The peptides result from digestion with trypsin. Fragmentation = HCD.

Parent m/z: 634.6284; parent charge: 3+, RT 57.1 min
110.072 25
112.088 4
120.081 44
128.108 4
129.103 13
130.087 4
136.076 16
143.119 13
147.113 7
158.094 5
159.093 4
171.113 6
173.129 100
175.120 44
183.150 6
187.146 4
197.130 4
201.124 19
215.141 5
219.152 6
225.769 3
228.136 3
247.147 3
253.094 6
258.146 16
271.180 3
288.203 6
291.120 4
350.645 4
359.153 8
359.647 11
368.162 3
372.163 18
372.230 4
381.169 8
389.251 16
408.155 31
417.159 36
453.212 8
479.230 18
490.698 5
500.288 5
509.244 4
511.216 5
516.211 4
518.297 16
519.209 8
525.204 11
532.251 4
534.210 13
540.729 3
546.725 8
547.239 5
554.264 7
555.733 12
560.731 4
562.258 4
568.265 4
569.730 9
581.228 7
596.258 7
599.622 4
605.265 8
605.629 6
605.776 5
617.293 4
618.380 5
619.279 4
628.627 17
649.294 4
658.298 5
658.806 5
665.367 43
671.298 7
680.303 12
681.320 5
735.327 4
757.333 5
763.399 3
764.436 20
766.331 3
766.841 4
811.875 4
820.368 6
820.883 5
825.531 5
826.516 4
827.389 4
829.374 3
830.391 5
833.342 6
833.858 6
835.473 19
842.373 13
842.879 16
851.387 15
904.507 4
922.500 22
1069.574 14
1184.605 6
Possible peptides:
1. SLGLGDHDFSAVFETIR and a calcium ion in place of two protons (+37.947 Da), position not fixed by the fragments - 0.90
Observed mass: 1900.863 Da
Ions assigned: {"173.129": "a2", "175.120": "y1", "120.081": "F immonium", "665.367": "y5", "417.159": "b8^2", "408.155": "b8-18^2", "110.072": "H immonium", "922.500": "y8", "764.436": "y6", "201.124": "b2", "835.473": "y7", "628.627": "parent-18^3", "258.146": "b3", "842.879": "y15-17^2", "389.251": "y3", "518.297": "y4", "851.387": "y15^2", "1069.574": "y9", "842.373": "y15-18^2", "143.119": "LG-28 internal", "534.210": "b10^2", "359.647": "b7^2", "525.204": "b10-18^2", "569.730": "b11^2", "581.228": "b6", "288.203": "y2", "171.113": "LG internal", "219.152": "VF-28 internal", "253.094": "HD internal", "1184.605": "y10", "757.333": "y13-18^2", "500.288": "y4-18", "215.141": "TI internal", "490.698": "b9^2", "158.094": "y1-17", "350.645": "b7-18^2", "560.731": "b11-18^2", "187.146": "TI-28 internal", "112.088": "R-17 immonium", "197.130": "TI-18 internal", "372.230": "y3-17", "766.331": "y13^2", "228.136": "GLG internal", "247.147": "VF internal", "271.180": "y2-17"}